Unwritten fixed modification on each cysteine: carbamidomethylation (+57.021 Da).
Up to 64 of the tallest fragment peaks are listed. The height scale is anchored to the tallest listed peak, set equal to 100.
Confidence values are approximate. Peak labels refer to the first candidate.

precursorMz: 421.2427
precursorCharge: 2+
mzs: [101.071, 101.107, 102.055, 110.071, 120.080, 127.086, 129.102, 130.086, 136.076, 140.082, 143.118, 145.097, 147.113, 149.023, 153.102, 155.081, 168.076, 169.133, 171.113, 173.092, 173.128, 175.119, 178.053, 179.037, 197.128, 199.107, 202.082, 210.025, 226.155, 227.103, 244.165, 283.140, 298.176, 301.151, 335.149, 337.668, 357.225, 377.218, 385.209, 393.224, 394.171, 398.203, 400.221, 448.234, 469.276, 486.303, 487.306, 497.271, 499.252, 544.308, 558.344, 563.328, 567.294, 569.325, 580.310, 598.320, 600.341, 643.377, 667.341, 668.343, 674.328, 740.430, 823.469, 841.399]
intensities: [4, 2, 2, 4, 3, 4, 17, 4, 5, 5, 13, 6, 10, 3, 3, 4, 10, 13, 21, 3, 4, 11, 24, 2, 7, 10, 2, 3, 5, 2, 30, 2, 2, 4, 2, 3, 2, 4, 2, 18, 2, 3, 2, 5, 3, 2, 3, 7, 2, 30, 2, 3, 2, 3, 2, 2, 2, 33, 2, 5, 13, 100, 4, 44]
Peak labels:
| m/z | ion |
|---|---|
| 147.113 | y1 +K |
| 244.165 | y2 +P |
| 544.308 | y5 +SNV |
| 643.377 | y6 +V |
| 740.430 | y7 +P |
| 199.107 | b2 +TP |
| 298.176 | b3 +V |
| 385.209 | b4 +S |
| 499.252 | b5 +N |
| 598.320 | b6 +V |
| 129.102 | y1-H2O |
| 130.086 | y1-NH3 |
| 226.155 | y2-H2O |
| 580.310 | b6-H2O |
| 171.113 | a2 |
| 169.133 | int. PV-CO |
| 197.128 | int. PV |
| 202.082 | int. SN |
| 283.140 | int. VSN-H2O |
| 301.151 | int. VSN |
| 398.203 | int. PVSN |
| 400.221 | int. VSNV |
| 497.271 | int. PVSNV |
| 101.107 | imm. K |
Possible peptides: {"TPVSNVPK": "very high"}
Intensity explained: 56%
Bond coverage: 7 of 7
Observed mass: 840.471 Da

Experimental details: The sample was prepared from Nicotiana benthamiana. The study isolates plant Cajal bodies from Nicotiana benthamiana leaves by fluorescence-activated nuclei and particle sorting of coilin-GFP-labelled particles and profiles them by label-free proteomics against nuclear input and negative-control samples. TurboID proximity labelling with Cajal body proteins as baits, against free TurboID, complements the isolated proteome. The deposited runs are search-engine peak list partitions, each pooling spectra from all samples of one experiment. Sample details: material: leaf nuclear fractions and isolated Cajal bodies; extract: fluorescence-activated sorted nuclei and particles, crosslink reversed; method: label-free, Orbitrap Exploris 480, top20 HCD; pooled peak list. The digesting enzyme was trypsin. The software merged each recognised isotope cluster into one peak at charge 1.